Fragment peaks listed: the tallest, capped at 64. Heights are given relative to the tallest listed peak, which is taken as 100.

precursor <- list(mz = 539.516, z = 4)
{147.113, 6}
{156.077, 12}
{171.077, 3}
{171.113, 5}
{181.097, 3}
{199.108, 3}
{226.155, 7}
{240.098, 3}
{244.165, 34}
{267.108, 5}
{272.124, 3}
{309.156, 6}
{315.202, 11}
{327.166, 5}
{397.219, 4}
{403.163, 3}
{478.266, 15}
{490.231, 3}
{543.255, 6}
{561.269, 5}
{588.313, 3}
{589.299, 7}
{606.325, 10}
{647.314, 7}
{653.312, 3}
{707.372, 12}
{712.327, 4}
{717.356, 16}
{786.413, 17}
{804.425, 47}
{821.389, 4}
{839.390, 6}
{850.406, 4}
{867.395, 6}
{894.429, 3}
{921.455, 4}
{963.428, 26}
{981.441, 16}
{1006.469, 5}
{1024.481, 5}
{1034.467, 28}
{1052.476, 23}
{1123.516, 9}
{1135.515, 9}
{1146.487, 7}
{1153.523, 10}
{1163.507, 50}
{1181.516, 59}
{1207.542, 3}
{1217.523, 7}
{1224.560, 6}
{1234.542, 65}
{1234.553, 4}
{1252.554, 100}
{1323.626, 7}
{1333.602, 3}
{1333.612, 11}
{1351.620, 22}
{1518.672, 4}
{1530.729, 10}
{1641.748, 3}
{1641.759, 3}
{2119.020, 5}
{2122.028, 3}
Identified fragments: y1 at 147.113; internal-AV at 171.113; internal-PT-H2O at 181.097; internal-PT at 199.108; y2-H2O at 226.155; y2 at 244.165; internal-AEA at 272.124; internal-PTQ-H2O at 309.156; y3 at 315.202; internal-PTQ at 327.166; y4 at 478.266; internal-PTQY at 490.231; internal-PTQYA at 561.269; y5-NH3 at 589.299; y5 at 606.325; y6 at 707.372; b6-H2O at 712.327; y7-H2O at 786.413; y7 at 804.425; b15++ at 839.390; b7 at 867.395; b8-H2O at 963.428; b8 at 981.441; a9 at 1024.481; b9-H2O at 1034.467; b9 at 1052.476; a10 at 1153.523; b10-H2O at 1163.507; b10 at 1181.516; a11 at 1224.560; b11-H2O at 1234.542; b11 at 1252.554; a12 at 1323.626; b12-H2O at 1333.612; b12 at 1351.620
Best candidate: ESDELRHNAEAVPTQYAPK
Match confidence: 0.99
PTMs: none | Matched intensity: 81% | Bonds covered: 12 of 18 | Protein's organism: Caenorhabditis elegans | Observed mass: 2154.035 Da | Order not fixed by the main ion series: E1-H7

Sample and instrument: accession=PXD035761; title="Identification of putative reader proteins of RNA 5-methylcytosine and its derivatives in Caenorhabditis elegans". Taxonomy: Caenorhabditis elegans. Enzymatic digestion was performed using trypsin. Run on Q Exactive. Multiply charged fragments may be listed at their singly charged m/z, since the data were charge-deconvoluted.